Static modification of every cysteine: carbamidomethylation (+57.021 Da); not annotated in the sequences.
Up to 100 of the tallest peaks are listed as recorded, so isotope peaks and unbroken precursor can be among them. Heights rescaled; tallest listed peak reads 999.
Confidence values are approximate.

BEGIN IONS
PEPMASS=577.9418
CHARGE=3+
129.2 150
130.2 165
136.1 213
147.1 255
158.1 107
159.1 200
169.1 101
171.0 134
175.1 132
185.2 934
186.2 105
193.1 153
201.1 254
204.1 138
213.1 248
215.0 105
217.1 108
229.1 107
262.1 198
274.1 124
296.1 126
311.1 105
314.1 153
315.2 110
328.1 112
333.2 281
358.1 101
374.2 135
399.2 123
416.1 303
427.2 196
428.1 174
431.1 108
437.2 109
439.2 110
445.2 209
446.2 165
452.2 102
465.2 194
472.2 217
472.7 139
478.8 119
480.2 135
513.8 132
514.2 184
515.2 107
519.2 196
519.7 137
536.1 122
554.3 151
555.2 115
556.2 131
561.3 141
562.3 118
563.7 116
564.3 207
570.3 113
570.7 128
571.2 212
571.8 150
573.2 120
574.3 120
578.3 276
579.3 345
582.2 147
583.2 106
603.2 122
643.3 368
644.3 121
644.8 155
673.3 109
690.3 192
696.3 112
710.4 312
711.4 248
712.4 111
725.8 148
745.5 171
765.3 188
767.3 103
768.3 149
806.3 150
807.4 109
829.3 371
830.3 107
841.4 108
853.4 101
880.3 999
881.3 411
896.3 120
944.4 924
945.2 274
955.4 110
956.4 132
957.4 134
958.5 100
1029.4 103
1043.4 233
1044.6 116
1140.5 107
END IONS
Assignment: ESDLFNANMHQANLK (0.90)
Modifications: none
Formula: C73H114N22O25S
Theoretical neutral mass: 1730.8046 Da
Error: -0.6 ppm
Explained intensity: 11%
Backbone bonds with an ion: 9 of 14
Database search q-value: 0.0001
Organism: Trichodesmium erythraeum
Order not fixed by the main ion series: E1-S2, D3-F5, Q11-A12, N13-L14
Identified fragments: 147.1 -> y1, 374.2 -> y3, 573.2 -> y5, 710.4 -> y6, 841.4 -> y7, 955.4 -> y8, 513.8 -> y9^2, 1140.5 -> y10, 570.7 -> y10^2, 217.1 -> b2, 314.1 -> b3-18, 427.2 -> b4-18 or y4-18, 445.2 -> y4 or b4

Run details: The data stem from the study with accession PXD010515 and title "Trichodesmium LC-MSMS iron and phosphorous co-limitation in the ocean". The sample derives from Trichodesmium erythraeum IMS101. Sample conditions: strain: IMS101. The digest was prepared with trypsin. Analysis was carried out on Orbitrap Fusion. Low-resolution MS/MS; allow 0.5 m/z on fragment masses.